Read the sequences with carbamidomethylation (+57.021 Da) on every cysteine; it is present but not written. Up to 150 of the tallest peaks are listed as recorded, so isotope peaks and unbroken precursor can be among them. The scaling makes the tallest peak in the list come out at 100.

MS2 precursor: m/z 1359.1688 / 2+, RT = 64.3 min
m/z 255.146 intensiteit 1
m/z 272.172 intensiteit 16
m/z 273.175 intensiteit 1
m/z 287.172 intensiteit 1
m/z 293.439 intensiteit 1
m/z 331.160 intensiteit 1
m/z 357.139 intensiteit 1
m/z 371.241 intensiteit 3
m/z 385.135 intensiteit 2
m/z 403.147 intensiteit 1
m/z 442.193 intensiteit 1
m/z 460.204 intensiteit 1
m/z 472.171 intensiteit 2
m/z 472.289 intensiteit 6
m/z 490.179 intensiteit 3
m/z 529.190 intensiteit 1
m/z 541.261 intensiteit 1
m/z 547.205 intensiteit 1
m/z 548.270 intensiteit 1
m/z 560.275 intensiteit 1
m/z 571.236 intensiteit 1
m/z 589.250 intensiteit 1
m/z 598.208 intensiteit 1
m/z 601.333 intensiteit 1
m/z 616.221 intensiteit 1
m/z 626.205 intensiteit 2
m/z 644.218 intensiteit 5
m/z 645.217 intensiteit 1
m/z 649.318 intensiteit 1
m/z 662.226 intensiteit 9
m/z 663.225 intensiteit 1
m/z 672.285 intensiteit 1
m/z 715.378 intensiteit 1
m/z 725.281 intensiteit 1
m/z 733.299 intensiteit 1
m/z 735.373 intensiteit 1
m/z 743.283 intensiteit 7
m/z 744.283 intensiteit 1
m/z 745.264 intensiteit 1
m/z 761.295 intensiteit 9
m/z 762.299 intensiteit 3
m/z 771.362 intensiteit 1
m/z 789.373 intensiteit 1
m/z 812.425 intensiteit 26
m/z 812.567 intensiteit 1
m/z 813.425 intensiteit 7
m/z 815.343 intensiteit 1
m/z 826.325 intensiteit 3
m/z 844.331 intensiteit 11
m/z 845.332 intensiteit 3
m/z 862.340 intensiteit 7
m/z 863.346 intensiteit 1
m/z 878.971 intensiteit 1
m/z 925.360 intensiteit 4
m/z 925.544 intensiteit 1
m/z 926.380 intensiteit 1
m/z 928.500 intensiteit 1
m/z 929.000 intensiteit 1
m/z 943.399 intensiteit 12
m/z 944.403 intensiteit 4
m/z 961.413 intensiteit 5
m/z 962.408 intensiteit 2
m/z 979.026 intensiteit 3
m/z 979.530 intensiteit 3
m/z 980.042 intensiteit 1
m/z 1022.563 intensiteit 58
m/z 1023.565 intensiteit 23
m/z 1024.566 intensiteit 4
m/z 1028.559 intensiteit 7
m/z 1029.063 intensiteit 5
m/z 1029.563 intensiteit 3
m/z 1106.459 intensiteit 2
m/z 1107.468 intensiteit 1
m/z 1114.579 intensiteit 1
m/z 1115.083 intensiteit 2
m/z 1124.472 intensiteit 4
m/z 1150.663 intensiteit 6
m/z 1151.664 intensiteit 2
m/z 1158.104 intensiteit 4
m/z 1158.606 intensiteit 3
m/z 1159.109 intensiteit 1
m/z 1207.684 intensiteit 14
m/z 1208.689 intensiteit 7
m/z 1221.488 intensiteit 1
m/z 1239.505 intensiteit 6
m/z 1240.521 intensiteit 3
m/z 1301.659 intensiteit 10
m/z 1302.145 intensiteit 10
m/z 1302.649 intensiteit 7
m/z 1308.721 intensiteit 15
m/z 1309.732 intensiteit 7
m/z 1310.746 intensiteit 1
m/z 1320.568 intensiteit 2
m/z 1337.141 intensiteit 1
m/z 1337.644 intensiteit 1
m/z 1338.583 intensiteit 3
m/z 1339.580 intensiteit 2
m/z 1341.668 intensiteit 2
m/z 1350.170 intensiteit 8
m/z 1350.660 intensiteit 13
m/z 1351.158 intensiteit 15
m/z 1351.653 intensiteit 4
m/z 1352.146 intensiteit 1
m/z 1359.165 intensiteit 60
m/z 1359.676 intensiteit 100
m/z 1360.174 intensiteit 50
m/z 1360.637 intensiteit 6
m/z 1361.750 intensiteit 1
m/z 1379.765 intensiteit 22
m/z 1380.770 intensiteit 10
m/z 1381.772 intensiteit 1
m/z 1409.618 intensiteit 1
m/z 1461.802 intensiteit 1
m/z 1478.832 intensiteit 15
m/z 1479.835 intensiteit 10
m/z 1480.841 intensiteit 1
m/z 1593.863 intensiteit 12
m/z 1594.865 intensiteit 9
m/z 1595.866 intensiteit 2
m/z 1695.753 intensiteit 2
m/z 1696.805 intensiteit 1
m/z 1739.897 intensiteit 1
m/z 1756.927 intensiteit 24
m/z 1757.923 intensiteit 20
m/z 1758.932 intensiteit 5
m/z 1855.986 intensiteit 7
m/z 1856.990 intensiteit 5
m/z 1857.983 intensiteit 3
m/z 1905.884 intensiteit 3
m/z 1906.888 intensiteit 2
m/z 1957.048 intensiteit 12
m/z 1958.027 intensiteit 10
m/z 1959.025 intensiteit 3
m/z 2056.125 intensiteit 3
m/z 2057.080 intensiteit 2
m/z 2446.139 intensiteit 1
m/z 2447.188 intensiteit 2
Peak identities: 272.17 y2, 371.24 y3, 472.29 y4, 601.33 y5, 715.38 y6, 812.43 y7, 1022.56 y9, 1150.66 y10, 1207.68 y11, 1308.72 y12, 1379.77 y13, 1478.83 y14, 1593.86 y15, 1756.93 y16, 878.97 y16^2+, 1855.99 y17, 928.50 y17^2+, 1957.05 y18, 979.03 y18^2+, 2056.13 y19, 1028.56 y19^2+, 1114.58 y21^2+, 1158.10 y22^2+, 1301.66 y25^2+, 403.15 b4, 490.18 b5, 547.21 b6, 662.23 b7, 761.30 b8, 862.34 b9, 961.41 b10, 1124.47 b11, 1239.51 b12, 1338.58 b13, 1409.62 b14, 1695.75 b17, 1905.88 b19, 2446.14 b24, 255.15 y2-NH3, 1361.75 y13-H2O, 1461.80 y14-NH3, 1739.90 y16-NH3, 385.14 b4-H2O, 472.17 b5-H2O, 529.19 b6-H2O, 644.22 b7-H2O, 743.28 b8-H2O, 844.33 b9-H2O, 943.40 b10-H2O, 1106.46 b11-H2O, 1221.49 b12-H2O, 1320.57 b13-H2O, 733.30 a8, 1350.17 precursor-H2O^2+, 1359.17 precursor^2+, 287.17 internal TGK, 442.19 internal PNET, 541.26 internal PNETV, 273.18 y2 13C, 645.22 b7-H2O 13C, 663.23 b7 13C, 744.28 b8-H2O 13C, 762.30 b8 13C, 813.43 y7 13C, 845.33 b9-H2O 13C, 863.35 b9 13C, 929.00 y17^2+ 13C, 944.40 b10-H2O 13C, 979.53 y18^2+ 13C, 1023.57 y9 13C, 1024.57 y9 13C2, 1029.06 y19^2+ 13C, 1029.56 y19^2+ 13C2, 1107.47 b11-H2O 13C, 1115.08 y21^2+ 13C, 1151.66 y10 13C, 1158.61 y22^2+ 13C, 1159.11 y22^2+ 13C2, 1208.69 y11 13C, 1309.73 y12 13C, 1310.75 y12 13C2, 1339.58 b13 13C, 1359.68 precursor^2+ 13C, 1360.17 precursor^2+ 13C2, 1380.77 y13 13C, 1381.77 y13 13C2, 1479.84 y14 13C, 1480.84 y14 13C2, 1594.87 y15 13C, 1595.87 y15 13C2, 1757.92 y16 13C, 1758.93 y16 13C2, 1856.99 y17 13C, 1857.98 y17 13C2, 1906.89 b19 13C
Match: N(deam)GTESGDVTVYDVATGKPLPNETVPR
Estimated confidence: 0.99
Runners-up: none found
Theoretical neutral mass: 2716.3192 Da
Matched intensity: 87%
Backbone bonds with an ion: 21 of 25
Precursor neutral mass: 2716.323 Da

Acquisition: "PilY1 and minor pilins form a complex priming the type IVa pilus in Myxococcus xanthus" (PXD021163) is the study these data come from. Species: Myxococcus xanthus DK 1622. Recorded for this sample: strain: DK1622 derivative. The peptides result from digestion with trypsin. Instrument used: Q Exactive.